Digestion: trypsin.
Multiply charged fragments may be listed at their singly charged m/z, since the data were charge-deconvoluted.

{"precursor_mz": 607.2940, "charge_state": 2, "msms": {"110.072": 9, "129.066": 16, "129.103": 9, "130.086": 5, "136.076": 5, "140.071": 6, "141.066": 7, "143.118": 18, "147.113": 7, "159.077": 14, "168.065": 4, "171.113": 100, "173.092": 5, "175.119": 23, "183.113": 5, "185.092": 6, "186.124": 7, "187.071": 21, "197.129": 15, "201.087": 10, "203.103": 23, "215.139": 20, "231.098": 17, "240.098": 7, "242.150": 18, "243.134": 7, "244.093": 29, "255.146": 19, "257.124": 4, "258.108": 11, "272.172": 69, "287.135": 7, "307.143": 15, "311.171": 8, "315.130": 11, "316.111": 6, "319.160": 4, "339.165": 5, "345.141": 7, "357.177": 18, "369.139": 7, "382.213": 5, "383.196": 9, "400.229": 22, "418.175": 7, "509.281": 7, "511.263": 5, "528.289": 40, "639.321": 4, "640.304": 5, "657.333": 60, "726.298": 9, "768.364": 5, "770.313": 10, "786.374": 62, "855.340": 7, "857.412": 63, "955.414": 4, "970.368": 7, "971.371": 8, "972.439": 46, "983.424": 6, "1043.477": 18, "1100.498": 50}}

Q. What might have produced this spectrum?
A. LGADAEEQQPR (secure)

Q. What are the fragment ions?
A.
* 171.11 = b2
* 272.17 = y2
* 857.41 = y7
* 786.37 = y6
* 657.33 = y5
* 1100.50 = y10
* 972.44 = y8
* 528.29 = y4
* 244.09 = internal-GAD
* 175.12 = y1
* 400.23 = y3
* 187.07 = internal-AD
* 255.15 = y2-NH3
* 1043.48 = y9
* 143.12 = a2
* 242.15 = b3
* 357.18 = b4
* 129.07 = internal-GA
* 159.08 = internal-AD-CO
* 315.13 = internal-GADA
* 258.11 = internal-EQ
* 201.09 = internal-AE
* 240.10 = internal-EQ-H2O
* 768.36 = y6-H2O
* 511.26 = y4-NH3
* 640.30 = y5-NH3
* 339.17 = b4-H2O
* 173.09 = internal-AE-CO
* 955.41 = y8-NH3
* 639.32 = y5-H2O
* 257.12 = internal-QQ

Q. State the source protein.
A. Rab GTPase-binding effector protein 1 isoform X1 (LOC118269293, A0A9R0EK06, Spodoptera frugiperda), residues 152 to 162; the same sequence is also encoded elsewhere (other genes: 1).

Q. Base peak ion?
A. The peak at m/z 171.113 belongs to b2, i.e. the first 2 residues (LG), charge 1+.